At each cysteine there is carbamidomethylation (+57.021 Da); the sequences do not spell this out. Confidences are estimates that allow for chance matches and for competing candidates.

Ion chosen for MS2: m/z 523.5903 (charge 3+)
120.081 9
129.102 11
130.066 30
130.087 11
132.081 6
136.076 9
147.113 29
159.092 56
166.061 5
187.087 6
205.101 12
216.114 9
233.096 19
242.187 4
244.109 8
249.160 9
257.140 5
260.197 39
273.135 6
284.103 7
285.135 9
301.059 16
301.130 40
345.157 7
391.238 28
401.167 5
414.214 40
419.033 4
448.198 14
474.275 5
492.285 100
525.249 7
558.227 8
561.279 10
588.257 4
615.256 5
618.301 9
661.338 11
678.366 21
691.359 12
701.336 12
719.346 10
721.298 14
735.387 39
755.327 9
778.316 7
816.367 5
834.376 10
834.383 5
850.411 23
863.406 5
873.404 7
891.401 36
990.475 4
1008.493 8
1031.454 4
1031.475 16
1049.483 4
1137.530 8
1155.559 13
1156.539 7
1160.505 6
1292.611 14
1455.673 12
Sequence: LYHFGTDGWTMLK [99%]
PTMs: none
Chemical formula: C74H105N17O19S
Monoisotopic mass: 1567.7493 Da
Mass error: -0.2 ppm
Matched intensity: 78%
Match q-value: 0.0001
Protein match: Elongator complex protein 2 (LOC113504443, A0A7E5WQA6)
Protein's organism: Trichoplusia ni
Residues the ladder does not order: none
Matched peaks: 492.285 y_4; 159.092 immonium W; 414.214 b_3; 301.130 YH internal; 735.387 y_6; 260.197 y_2; 891.401 b_8; 147.113 y_1; 391.238 y_3; 850.411 y_7; 678.366 y_5; 233.096 TM internal; 448.198 YHF internal; 1292.611 y_11; 1155.559 y_10; 691.359 a_6; 1455.673 y_12; 205.101 TM-CO internal; 701.336 b_6-H2O; 129.102 y_1-H2O; 661.338 y_5-NH3; 130.087 y_1-NH3; 561.279 b_4; 719.346 b_6; 834.376 b_7; 618.301 b_5; 249.160 a_2; 216.114 GW-CO internal; 120.081 immonium F; 136.076 immonium Y; 285.135 HF internal; 244.109 GW internal; 345.157 GWT internal; 273.135 YH-CO internal; 863.406 a_8; 816.367 b_7-H2O; 257.140 HF-CO internal; 474.275 y_4-H2O; 990.475 y_9-H2O; 242.187 y_2-H2O

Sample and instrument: Species listed for the study: Spodoptera frugiperda and Trichoplusia ni. Conditions of this sample: strain: High Five; material: cells; extract: tryptic peptides, high pH reversed-phase prefractionated; method: MaxQuant Andromeda peak list, HCD FTMS. The protein sample was treated with trypsin for digestion. Fragments with a clear isotope pattern were recalculated as singly charged ions.